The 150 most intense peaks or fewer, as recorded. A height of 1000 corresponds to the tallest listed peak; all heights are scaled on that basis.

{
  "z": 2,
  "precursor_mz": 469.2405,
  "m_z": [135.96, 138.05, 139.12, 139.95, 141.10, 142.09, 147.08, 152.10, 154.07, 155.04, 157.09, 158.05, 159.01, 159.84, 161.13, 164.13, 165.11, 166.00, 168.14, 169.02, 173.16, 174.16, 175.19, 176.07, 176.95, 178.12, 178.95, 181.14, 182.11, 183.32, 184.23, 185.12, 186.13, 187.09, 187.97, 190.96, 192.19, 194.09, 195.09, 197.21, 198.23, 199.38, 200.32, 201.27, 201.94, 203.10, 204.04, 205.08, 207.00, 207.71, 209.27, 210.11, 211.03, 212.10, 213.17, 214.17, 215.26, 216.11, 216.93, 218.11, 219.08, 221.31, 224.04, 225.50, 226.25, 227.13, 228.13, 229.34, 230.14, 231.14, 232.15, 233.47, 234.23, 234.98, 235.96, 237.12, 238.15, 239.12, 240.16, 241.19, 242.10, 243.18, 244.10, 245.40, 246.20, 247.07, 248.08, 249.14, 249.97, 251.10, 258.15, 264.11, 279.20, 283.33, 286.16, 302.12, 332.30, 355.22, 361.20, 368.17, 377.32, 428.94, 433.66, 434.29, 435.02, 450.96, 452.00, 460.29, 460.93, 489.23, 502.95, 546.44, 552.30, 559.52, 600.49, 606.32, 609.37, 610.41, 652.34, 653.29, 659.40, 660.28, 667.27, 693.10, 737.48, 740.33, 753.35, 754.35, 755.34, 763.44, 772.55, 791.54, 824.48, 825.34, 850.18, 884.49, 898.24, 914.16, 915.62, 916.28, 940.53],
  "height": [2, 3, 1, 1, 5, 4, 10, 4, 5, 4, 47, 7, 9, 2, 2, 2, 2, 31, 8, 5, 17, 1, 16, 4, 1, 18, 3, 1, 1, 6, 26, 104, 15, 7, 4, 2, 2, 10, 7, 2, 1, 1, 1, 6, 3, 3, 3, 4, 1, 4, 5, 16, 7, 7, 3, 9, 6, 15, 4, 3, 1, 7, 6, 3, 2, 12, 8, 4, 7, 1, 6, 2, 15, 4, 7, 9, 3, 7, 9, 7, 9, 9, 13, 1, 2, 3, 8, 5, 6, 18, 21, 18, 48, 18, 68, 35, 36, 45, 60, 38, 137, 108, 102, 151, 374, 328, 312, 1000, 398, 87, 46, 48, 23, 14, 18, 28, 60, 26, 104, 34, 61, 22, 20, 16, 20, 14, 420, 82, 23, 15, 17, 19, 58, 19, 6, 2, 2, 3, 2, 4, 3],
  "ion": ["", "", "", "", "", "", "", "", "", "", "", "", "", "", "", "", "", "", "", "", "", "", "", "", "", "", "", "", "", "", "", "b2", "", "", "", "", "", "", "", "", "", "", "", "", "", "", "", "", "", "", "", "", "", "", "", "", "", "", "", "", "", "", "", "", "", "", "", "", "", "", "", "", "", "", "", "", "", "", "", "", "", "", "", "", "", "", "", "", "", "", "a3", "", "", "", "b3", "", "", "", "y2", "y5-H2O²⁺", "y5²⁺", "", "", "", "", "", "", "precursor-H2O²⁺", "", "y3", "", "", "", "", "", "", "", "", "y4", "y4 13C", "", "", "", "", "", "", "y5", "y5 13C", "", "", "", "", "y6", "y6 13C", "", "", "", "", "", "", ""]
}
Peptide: IATYQE(cam)R
Estimated probability: 90%
Theoretical neutral mass: 936.4665 Da
Precursor mass error: -0.1 ppm
Explained intensity: 42%
Backbone bonds with an ion: 5 of 6
Residues whose order the peaks leave open: E6-R7

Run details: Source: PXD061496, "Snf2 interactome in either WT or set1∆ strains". Organism: Saccharomyces cerevisiae. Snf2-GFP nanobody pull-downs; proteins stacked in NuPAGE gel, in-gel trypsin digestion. Experimental condition: material: Snf2-GFP affinity purification; extract: GFP nanobody pull-down, in-gel trypsin digest. The digestion used trypsin. Source instrument: Orbitrap Fusion. MS2 resolution: low (0.5 m/z tolerance).